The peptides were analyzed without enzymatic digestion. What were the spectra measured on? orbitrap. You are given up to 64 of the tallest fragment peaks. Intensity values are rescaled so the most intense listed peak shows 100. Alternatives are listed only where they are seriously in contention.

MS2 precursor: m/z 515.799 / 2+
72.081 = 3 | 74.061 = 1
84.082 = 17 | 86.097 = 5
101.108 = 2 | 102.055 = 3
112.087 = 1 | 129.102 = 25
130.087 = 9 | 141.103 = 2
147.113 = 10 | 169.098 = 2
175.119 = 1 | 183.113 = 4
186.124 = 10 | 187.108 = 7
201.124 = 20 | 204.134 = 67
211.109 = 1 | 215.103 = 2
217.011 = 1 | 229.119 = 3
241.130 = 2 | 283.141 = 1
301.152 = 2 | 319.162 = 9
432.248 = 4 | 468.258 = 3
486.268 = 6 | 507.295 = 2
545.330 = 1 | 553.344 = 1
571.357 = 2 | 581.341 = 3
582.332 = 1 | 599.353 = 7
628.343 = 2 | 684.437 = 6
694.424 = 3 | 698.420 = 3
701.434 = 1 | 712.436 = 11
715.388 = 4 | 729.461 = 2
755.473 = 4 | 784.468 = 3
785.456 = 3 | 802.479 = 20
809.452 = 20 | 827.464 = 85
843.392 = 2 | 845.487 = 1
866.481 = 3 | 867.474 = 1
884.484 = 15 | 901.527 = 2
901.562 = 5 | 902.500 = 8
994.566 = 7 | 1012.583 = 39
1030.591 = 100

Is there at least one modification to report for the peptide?
No, none to report.

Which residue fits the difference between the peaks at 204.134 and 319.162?
The gap amounts to 115.028; the matching residue is aspartate (D) at residue mass 115.027.

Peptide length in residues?
A total of 9 residues.

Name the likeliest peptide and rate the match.
EVTRILDGK (prob. 99%)

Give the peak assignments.
1030.591 → parent
827.464 → b(7)
204.134 → y(2)
129.102 → y(1)-H2O
809.452 → b(7)-H2O
802.479 → y(7)
201.124 → a(2)
84.082 → immonium K-NH3
884.484 → b(8)
712.436 → b(6)
186.124 → y(2)-H2O
147.113 → y(1)
319.162 → y(3)
130.087 → y(1)-NH3
599.353 → b(5)
187.108 → y(2)-NH3
486.268 → b(4)
684.437 → a(6)
86.097 → immonium L/I
432.248 → y(4)
229.119 → b(2)
866.481 → b(8)-H2O
468.258 → b(4)-H2O
694.424 → b(6)-H2O
72.081 → immonium V
581.341 → b(5)-H2O
785.456 → y(7)-NH3
784.468 → y(7)-H2O
102.055 → a(1)
101.108 → immonium K
571.357 → a(5)
301.152 → y(3)-H2O
74.061 → immonium T
211.109 → b(2)-H2O
545.330 → y(5)
112.087 → immonium R-NH3
701.434 → y(6)

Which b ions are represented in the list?
b2, b4, b5, b6, b7 and b8.

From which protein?
SH3 domain-binding glutamic acid-rich-like protein 3 (SH3BGRL3, Q9H299), residues 23 to 31.